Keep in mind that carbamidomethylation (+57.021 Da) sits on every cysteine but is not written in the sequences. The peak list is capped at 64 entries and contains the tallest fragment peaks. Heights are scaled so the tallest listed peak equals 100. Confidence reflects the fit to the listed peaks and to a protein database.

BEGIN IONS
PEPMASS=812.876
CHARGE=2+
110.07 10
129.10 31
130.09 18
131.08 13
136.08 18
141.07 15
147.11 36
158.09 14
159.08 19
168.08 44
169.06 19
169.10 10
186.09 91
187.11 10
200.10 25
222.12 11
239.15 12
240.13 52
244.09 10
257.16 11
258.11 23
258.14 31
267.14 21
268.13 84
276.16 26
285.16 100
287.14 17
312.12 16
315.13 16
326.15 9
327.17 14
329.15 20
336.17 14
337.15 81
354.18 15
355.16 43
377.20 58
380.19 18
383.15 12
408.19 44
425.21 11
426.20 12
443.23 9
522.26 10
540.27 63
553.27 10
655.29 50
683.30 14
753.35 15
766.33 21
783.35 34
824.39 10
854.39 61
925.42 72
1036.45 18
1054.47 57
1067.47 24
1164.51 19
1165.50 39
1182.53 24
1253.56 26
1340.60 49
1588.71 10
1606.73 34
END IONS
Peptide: QGVSAQEAAQDYTEK
Confidence: confident
Other contenders: nothing close
PTMs: none; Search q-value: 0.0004; Protein's organism: Spodoptera frugiperda; Stretches of unproven order: Q1-G2
Annotation: 129.10: y(1)-H2O+; 130.09: y(1)-NH3+; 131.08: SA-CO internal; 136.08: Imm-Y; 141.07: SA-H2O internal; 147.11: y(1)+; 158.09: a(2)+; 159.08: SA internal; 168.08: b(2)-H2O+; 169.06: b(2)-NH3+; 169.10: VS-H2O internal; 186.09: b(2)+; 187.11: VS internal; 200.10: AQ internal; 244.09: QD internal; 257.16: a(3)+; 258.11: QE internal; 258.14: y(2)-H2O+; 267.14: b(3)-H2O+; 268.13: b(3)-NH3+; 276.16: y(2)+; 285.16: b(3)+; 287.14: SAQ internal; 315.13: AQD internal; 329.15: AQE internal; 354.18: b(4)-H2O+; 355.16: b(4)-NH3+; 377.20: y(3)+; 425.21: b(5)-H2O+; 426.20: b(5)-NH3+; 443.23: b(5)+; 522.26: y(4)-H2O+; 540.27: y(4)+; 553.27: b(6)-H2O+; 655.29: y(5)+; 683.30: b(7)-NH3+; 753.35: b(8)-H2O+; 766.33: y(6)-NH3+; 783.35: y(6)+; 824.39: b(9)-H2O+; 854.39: y(7)+; 925.42: y(8)+; 1036.45: y(9)-H2O+; 1054.47: y(9)+; 1067.47: b(11)-H2O+; 1164.51: y(10)-H2O+; 1165.50: y(10)-NH3+; 1182.53: y(10)+; 1253.56: y(11)+; 1340.60: y(12)+

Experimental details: The study's record names Spodoptera frugiperda and Trichoplusia ni. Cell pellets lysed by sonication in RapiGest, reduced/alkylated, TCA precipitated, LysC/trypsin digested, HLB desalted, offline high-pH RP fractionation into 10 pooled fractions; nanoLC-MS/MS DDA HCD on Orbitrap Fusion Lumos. Recorded for this sample: strain: Sf21; material: cells; extract: tryptic peptides, high pH reversed-phase prefractionated; method: MaxQuant Andromeda peak list, HCD FTMS. Digested with trypsin. Fragments with a clear isotope pattern were recalculated as singly charged ions.